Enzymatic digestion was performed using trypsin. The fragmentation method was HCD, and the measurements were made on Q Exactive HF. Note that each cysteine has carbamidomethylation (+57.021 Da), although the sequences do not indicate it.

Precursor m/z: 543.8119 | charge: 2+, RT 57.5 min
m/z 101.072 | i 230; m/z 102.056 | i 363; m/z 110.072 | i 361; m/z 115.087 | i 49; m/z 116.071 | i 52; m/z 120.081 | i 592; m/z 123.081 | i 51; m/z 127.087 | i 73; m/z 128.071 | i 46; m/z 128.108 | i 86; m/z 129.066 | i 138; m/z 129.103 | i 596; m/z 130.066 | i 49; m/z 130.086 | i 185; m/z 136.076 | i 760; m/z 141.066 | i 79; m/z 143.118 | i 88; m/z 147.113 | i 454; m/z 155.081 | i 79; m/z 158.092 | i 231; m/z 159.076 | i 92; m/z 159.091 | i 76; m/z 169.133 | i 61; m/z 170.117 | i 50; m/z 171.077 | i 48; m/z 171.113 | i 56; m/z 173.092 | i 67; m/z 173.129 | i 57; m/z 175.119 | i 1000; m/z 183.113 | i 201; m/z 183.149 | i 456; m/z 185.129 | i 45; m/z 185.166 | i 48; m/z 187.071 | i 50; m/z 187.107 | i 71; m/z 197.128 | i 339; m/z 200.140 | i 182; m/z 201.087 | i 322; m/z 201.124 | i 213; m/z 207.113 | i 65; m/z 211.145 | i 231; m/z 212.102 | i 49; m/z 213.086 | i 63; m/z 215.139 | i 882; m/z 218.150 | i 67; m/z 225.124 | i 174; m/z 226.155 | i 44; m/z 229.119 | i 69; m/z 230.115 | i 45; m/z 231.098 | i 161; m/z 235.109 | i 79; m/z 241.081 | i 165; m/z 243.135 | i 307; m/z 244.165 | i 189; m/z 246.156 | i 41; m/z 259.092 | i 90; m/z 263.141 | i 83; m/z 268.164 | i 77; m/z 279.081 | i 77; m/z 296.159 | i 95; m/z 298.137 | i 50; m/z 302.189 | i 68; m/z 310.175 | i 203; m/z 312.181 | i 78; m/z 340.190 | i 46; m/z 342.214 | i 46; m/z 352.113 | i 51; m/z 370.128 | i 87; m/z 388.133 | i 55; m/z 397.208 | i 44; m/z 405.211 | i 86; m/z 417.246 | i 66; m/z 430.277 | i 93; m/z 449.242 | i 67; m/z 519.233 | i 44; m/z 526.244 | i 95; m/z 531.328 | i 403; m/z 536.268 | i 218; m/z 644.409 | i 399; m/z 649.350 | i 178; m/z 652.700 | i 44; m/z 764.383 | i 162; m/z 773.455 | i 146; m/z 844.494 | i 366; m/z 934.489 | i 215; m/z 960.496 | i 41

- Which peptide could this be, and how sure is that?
  #1 ELAEITALAR (confident)

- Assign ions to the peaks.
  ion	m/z
a1+	102.056
y1-NH3+	158.092
y1+	175.119
a2+	215.139
b2-H2O+	225.124
b2+	243.135
y2+	246.156
b3-H2O+	296.159
y3-NH3+	342.214
y4+	430.277
y5+	531.328
y6+	644.409
y7+	773.455
y8+	844.494

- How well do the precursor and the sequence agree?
  Theoretical m/z 543.8113; mass error +1.1 ppm.

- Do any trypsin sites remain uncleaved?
  No missed sites.